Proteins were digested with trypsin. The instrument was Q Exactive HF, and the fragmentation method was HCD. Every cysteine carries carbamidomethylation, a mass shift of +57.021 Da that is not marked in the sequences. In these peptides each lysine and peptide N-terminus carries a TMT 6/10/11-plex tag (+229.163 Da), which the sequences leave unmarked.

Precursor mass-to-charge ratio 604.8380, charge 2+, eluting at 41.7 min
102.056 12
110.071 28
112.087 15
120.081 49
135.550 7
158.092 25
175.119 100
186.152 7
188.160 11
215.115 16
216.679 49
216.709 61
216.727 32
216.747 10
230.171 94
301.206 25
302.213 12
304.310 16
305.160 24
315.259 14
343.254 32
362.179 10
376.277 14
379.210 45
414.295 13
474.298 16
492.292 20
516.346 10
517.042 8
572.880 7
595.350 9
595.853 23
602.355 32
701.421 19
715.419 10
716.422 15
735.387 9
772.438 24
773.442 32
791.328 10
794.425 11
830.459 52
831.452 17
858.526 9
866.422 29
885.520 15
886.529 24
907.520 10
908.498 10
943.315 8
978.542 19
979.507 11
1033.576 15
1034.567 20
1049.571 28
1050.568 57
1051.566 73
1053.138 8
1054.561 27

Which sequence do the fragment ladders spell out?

Precursor neutral mass is 1207.661 Da (m/z 604.8380, charge state 2+).

y series (read from the C-terminus; start 19.018, water plus a proton):
y1 175.119: +156.101 = R
y3 379.210: +204.091 = maybe F + G; order not shown
y? 735.387: +356.177 = a gap of unknown composition
y? 866.422: +131.035 = M
Whole peptide (MH+) minus the last y ion: 342.25 = L/I with the terminal +229.16

Beginning at a proton (1.007), read the b ions from the N-terminus:
b1 343.254: +342.247 = L/I with the terminal +229.16
b2 474.298: +131.044 = M
b3 602.355: +128.057 = Q
b4 701.421: +99.066 = V
b5 830.459: +129.038 = E
b7 1034.567: +204.108 = maybe F + G; order not shown
End of the b ladder to MH+ - H2O: 156.09 = R

The steps fix LMQVE<gap 204.108>R, where a mass stands for residues that they leave open. L = Leu or Ile.

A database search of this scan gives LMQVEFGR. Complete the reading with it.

The gap of 204.108 is FG, calculated 204.090.
Peptide mass: 1207.659 Da (calculated).

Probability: 98%
Fragment assignments: 175.119 is y_1 | 379.210 is y_3 | 735.387 is y_6 | 866.422 is y_7 | 343.254 is b_1 | 474.298 is b_2 | 602.355 is b_3 | 701.421 is b_4 | 830.459 is b_5 | 1034.567 is b_7 | 158.092 is y_1-NH3 | 215.115 is y_2-NH3 | 362.179 is y_3-NH3 | 315.259 is a_1 | 102.056 is E immonium | 112.087 is R-NH3 immonium | 120.081 is F immonium | 230.171 is cleaved tag